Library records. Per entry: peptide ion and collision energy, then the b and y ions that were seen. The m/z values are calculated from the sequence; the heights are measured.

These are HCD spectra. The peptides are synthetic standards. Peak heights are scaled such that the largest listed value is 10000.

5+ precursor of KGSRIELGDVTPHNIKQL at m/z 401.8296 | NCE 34
132.102 (2164) y1
186.124 (261) b2
260.160 (925) y2
271.674 (312) b5^2+
336.195 (3303) b6^2+
376.724 (3987) y6^2+
388.255 (848) y3
392.737 (1870) b7^2+
421.248 (2800) b8^2+
425.251 (6113) y7^2+
429.257 (256) b4
475.775 (1093) y8^2+
478.762 (10000) b9^2+
501.340 (166) y4
525.309 (237) y9^2+
528.296 (1439) b10^2+
542.341 (185) b5
615.382 (684) y5
671.383 (1041) b6
752.441 (515) y6
841.489 (179) b8
849.494 (312) y7
956.516 (1667) b9

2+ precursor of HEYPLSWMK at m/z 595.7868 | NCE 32
147.113 (8984) y1
267.109 (10000) b2
278.153 (5640) y2
430.172 (3103) b3
464.233 (1963) y3
551.265 (3381) y4
727.341 (2224) b6
761.401 (2961) y6
913.420 (3965) b7
924.465 (5752) y7
1053.507 (2625) y8

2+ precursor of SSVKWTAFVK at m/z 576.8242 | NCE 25
147.113 (6411) y1
175.071 (1212) b2
246.181 (3047) y2
274.140 (677) b3
380.703 (166) b7^2+
393.250 (1153) y3
402.235 (1002) b4
440.258 (4541) y7^2+
454.237 (615) b8^2+
464.287 (1070) y4
489.792 (4958) y8^2+
503.771 (229) b9^2+
533.308 (2300) y9^2+
565.334 (3279) y5
588.314 (1412) b5
689.362 (609) b6
751.414 (10000) y6
760.399 (1691) b7
879.509 (3882) y7
907.467 (3162) b8
978.577 (895) y8
1006.536 (2844) b9

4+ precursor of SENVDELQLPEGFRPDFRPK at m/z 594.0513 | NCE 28
147.113 (92) y1
217.082 (428) b2
244.166 (91) y2
274.171 (44) y4^2+
331.125 (297) b3
430.193 (400) b4
449.239 (2727) y11^3+
486.933 (304) y12^3+
545.220 (197) b5
547.335 (594) y4
560.307 (610) y9^2+
567.314 (63) y14^3+
624.828 (400) y10^2+
673.354 (10000) y11^2+
674.263 (584) b6
729.896 (1725) y12^2+
787.347 (507) b7
793.926 (888) y13^2+
850.468 (137) y14^2+
915.405 (956) b8
972.502 (219) y16^2+
1028.490 (138) b9

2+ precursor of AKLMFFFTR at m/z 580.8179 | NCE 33
175.119 (2040) y1
200.139 (3906) b2
313.223 (1625) b3
423.235 (729) y3
444.264 (466) b4
545.299 (711) y8^2+
570.303 (1451) y4
717.372 (4243) y5
848.412 (7349) y6
961.496 (10000) y7

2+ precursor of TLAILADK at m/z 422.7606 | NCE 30
147.113 (675) y1
215.139 (3162) b2
262.140 (1671) y2
280.176 (51) y5^2+
286.176 (895) b3
333.177 (2446) y3
372.237 (81) y7^2+
399.260 (77) b4
446.261 (2861) y4
559.345 (1875) y5
630.382 (10000) y6
743.466 (622) y7